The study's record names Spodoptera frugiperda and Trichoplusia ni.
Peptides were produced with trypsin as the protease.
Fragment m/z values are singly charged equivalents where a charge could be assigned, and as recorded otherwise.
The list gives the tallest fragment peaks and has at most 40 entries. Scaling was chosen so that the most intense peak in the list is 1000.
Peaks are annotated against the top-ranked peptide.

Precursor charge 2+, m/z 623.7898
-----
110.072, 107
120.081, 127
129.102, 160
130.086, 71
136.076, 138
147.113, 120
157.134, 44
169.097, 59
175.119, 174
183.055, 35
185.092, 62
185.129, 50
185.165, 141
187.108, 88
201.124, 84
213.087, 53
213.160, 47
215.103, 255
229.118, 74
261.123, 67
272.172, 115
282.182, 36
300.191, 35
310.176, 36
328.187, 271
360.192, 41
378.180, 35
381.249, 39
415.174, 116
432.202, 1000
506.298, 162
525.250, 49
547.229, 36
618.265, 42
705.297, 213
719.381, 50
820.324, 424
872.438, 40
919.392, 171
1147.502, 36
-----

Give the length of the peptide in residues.
It has 11 residues.

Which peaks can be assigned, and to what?
| m/z | ion |
|---|---|
| 432.20 | y3 |
| 820.32 | y7 |
| 328.19 | b3 |
| 215.10 | b2 |
| 705.30 | y6 |
| 175.12 | y1 |
| 919.39 | y8 |
| 185.17 | int(LV-CO) |
| 415.17 | y3-NH3 |
| 187.11 | a2 |
| 201.12 | int(DL-CO) |
| 229.12 | int(DL) |
| 185.09 | int(DP-CO) |
| 213.09 | int(DP) |
| 213.16 | int(LV) |
| 618.27 | y5 |
| 310.18 | b3-H2O |
| 547.23 | y4 |
| 1147.50 | y10 |
| 300.19 | a3 |

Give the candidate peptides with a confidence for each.
VDLVDSADPC[+57.0215]R
Posterior probability: 0.99
Lower-ranked matches: n/a